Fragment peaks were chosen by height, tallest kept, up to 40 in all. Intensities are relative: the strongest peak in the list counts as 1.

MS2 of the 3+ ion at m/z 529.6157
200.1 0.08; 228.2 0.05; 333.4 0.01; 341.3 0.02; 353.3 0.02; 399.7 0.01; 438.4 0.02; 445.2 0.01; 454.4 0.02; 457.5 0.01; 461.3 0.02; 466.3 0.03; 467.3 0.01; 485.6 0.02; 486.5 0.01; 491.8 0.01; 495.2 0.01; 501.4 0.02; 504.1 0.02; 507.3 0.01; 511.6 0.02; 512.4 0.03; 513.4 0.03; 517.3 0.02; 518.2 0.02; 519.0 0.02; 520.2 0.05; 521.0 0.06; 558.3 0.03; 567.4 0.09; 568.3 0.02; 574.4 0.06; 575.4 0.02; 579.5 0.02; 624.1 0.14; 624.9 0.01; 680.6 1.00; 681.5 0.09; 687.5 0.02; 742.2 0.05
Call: NILIYHQFPAENK - 99%
Mods: none; Chemical formula: C74H111N19O20; Mass error: -0.0 ppm; Matched intensity: 67%; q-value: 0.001; Precursor neutral mass: 1585.825 Da
Annotated peaks:
200.1 a2
228.2 b2
341.3 b3
353.3 y6++
461.3 y4
558.3 y5
567.4 y9++
624.1 y10++
680.6 y11++
687.5 y6-H2O

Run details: Organisms in this study: Bathymodiolus thermophilus and Bathymodiolus azoricus. Experimental condition: material: gill tissue. Digestion enzyme: trypsin. MS2 resolution: low (0.5 m/z tolerance).